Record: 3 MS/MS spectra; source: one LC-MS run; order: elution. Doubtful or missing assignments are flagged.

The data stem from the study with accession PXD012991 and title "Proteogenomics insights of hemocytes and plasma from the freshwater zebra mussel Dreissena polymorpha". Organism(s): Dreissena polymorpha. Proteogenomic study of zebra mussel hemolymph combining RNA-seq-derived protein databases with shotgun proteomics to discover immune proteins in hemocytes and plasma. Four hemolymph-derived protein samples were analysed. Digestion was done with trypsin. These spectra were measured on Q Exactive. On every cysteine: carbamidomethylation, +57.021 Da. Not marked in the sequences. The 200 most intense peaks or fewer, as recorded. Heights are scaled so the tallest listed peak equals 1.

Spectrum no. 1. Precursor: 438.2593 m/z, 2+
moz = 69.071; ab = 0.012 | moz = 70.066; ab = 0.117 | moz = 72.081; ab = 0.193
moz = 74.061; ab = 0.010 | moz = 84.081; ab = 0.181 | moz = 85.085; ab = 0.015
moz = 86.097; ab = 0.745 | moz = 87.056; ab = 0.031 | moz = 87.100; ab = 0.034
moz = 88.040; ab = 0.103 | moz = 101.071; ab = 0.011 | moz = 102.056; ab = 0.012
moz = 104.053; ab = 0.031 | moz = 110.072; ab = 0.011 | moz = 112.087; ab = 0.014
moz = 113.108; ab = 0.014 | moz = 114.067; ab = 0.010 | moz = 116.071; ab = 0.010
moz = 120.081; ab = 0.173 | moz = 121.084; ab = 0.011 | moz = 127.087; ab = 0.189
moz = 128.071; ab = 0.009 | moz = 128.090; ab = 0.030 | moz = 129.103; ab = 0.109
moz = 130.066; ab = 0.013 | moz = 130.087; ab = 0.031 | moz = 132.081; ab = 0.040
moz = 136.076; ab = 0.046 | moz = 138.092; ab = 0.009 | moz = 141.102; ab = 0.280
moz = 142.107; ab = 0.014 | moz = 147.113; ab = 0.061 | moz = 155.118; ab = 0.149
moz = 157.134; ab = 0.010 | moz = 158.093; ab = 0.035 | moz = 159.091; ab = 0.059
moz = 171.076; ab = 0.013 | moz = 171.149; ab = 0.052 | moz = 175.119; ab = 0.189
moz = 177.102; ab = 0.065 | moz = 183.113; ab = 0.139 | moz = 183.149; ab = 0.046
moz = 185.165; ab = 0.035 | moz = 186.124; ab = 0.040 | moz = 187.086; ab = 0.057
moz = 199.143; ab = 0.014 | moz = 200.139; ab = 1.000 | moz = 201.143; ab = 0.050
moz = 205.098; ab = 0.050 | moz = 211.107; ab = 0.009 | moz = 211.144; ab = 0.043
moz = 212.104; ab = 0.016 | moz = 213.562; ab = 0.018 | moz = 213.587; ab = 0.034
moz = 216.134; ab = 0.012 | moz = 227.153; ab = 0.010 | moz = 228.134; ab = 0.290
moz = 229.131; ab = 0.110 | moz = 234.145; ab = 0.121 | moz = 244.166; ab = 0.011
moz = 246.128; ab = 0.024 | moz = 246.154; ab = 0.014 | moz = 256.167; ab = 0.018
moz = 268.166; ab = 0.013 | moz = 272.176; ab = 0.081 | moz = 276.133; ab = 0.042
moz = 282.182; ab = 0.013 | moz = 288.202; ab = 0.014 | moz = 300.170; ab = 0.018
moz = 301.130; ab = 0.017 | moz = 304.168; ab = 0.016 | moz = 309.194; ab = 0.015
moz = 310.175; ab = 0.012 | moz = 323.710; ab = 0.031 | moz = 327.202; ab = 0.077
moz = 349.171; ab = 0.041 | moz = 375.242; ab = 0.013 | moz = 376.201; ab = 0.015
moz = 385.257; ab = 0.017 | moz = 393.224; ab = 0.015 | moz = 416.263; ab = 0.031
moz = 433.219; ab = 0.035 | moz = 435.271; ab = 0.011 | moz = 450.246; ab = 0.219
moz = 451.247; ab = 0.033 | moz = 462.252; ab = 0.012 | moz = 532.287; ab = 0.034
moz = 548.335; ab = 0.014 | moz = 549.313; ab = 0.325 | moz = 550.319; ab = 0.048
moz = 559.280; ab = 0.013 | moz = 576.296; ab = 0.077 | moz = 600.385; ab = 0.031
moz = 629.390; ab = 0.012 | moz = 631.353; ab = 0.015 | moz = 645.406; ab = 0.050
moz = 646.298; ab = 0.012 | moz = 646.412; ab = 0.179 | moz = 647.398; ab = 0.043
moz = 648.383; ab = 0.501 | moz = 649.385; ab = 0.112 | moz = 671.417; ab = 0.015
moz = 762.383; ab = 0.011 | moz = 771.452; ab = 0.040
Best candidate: unknown

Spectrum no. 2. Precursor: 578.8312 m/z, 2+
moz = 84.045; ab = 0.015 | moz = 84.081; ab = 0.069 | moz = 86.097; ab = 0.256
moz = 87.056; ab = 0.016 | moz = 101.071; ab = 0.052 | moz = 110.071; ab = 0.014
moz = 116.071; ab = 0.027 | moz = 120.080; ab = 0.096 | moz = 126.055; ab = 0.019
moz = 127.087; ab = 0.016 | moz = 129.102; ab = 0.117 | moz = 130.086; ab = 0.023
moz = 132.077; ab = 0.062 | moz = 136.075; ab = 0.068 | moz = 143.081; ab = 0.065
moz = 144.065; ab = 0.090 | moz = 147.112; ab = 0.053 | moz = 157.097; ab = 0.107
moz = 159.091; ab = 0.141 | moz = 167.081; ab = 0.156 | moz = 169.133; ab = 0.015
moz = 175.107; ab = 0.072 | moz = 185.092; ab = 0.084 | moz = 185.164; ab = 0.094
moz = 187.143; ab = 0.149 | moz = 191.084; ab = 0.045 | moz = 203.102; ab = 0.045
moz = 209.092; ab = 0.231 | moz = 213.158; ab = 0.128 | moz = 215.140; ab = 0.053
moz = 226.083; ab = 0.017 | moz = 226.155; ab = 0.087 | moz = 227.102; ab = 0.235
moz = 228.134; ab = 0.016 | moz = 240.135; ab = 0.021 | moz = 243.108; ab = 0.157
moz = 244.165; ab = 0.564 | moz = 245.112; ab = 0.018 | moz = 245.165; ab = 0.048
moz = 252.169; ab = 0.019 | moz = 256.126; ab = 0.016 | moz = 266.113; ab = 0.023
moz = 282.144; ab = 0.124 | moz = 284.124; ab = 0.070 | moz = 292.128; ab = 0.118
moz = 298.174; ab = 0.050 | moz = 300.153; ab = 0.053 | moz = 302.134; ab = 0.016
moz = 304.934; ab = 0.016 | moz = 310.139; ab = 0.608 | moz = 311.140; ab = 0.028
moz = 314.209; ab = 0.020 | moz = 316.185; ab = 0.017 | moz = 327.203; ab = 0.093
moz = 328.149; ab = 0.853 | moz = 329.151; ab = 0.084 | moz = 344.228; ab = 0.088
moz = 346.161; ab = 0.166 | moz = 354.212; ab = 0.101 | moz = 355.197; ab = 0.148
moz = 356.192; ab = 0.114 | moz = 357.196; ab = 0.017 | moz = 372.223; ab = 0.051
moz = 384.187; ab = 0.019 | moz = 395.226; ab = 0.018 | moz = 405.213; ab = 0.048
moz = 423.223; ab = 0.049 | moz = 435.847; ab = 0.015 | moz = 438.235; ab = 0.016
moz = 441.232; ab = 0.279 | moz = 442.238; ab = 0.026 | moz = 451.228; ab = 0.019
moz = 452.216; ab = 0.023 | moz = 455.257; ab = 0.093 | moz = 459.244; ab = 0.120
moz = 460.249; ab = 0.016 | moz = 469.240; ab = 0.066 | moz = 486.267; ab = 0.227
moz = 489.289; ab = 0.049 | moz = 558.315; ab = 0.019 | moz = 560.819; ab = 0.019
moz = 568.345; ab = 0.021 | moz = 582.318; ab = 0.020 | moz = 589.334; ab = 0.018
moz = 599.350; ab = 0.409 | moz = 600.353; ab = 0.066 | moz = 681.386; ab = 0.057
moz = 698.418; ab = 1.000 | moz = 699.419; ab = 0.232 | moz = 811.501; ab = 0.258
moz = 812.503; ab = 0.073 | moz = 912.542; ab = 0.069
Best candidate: MLQIWLQPK (moderate, 75%)
Assignments:
147.112 y1
244.165 y2
372.223 y3
486.267 b4
129.102 y1-H2O
130.086 y1-NH3
226.155 y2-H2O
354.212 y3-H2O
355.197 y3-NH3
469.240 b4-NH3
84.045 immonium Q-NH3
84.081 immonium K-NH3
86.097 immonium L/I
101.071 immonium Q
159.091 immonium W

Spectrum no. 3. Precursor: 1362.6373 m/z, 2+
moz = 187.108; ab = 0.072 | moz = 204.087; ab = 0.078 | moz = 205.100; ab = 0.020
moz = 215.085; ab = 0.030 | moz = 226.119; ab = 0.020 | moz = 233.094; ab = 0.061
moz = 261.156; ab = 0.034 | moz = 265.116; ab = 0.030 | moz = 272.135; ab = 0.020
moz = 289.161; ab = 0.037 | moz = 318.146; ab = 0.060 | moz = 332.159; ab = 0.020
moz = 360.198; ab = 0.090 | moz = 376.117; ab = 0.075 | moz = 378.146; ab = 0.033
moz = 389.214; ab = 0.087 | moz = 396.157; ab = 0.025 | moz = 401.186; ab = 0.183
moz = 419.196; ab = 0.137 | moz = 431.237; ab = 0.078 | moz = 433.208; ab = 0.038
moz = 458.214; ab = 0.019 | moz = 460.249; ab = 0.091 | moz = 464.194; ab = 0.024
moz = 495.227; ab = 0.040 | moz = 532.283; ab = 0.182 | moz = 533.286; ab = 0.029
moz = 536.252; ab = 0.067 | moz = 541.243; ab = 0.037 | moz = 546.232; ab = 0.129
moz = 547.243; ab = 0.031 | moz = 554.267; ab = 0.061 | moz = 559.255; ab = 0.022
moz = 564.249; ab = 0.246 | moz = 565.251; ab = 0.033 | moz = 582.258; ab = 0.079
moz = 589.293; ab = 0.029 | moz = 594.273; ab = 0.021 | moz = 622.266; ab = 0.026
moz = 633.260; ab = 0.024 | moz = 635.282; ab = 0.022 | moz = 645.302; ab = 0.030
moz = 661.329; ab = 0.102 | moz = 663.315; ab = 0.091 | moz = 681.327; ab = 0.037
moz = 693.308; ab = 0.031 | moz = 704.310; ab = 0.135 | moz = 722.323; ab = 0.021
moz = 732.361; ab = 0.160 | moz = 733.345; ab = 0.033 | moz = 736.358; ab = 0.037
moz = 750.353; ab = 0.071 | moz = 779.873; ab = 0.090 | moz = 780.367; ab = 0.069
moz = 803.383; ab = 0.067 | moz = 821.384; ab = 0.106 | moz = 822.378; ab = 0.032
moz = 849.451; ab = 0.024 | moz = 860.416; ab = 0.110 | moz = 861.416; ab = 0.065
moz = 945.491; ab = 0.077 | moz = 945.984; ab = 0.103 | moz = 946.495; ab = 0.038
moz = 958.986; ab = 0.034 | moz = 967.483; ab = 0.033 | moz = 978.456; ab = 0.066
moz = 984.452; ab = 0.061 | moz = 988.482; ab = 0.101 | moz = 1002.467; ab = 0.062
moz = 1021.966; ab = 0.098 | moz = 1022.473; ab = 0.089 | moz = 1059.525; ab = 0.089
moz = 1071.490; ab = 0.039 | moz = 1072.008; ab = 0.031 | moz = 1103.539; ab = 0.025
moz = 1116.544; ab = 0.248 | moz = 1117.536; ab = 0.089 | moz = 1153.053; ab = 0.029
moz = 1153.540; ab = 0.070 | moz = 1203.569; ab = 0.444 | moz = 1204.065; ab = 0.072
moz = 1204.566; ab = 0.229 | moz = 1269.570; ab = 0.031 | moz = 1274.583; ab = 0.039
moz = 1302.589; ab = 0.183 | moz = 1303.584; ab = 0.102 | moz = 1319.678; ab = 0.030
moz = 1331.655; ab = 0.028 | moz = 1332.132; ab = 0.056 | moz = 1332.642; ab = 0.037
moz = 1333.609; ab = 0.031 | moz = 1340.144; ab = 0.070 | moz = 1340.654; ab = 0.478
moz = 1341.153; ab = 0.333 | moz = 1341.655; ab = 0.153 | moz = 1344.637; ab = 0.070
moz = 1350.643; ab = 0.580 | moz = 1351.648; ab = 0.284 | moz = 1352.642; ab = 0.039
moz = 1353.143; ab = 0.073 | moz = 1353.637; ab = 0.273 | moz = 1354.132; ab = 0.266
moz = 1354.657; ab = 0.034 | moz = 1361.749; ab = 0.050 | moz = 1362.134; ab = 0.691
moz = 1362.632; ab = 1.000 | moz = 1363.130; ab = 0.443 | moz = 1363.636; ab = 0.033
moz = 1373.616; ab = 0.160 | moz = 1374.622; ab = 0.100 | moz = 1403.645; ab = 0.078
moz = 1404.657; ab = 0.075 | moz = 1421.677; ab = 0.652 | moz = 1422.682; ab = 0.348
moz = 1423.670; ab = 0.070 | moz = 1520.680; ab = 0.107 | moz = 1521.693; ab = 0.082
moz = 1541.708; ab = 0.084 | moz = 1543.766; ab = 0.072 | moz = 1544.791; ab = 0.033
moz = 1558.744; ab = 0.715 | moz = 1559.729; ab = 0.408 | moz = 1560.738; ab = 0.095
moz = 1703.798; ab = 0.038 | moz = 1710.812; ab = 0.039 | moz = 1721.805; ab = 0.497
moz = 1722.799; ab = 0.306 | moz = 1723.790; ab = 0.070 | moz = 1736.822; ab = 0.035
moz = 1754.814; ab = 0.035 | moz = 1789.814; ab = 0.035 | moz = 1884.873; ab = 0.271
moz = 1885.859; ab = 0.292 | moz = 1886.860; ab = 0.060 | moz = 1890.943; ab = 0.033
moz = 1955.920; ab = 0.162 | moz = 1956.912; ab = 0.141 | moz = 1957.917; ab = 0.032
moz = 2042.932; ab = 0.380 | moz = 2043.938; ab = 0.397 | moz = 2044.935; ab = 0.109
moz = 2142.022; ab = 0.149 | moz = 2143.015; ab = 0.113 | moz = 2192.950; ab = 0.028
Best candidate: no confident match
Seems to contain ions of: SVMTYVSAYYHAFSGAQQAETAANR (2+), giving b2 187.108, y2 289.161, b3 318.146, y3 360.198, b4 419.196, y4 431.237, y5 532.283, b5 582.258, y6 661.329, b6 681.327, y7 732.361, y8 860.416, y9 988.482, b9 1002.467, y10 1059.525, y11 1116.544, y12 1203.569, b11 1302.589, y13 1350.643, b12 1373.616, y14 1421.677, b13 1520.680, y15 1558.744, y16 1721.805, y17 1884.873, y19 2042.932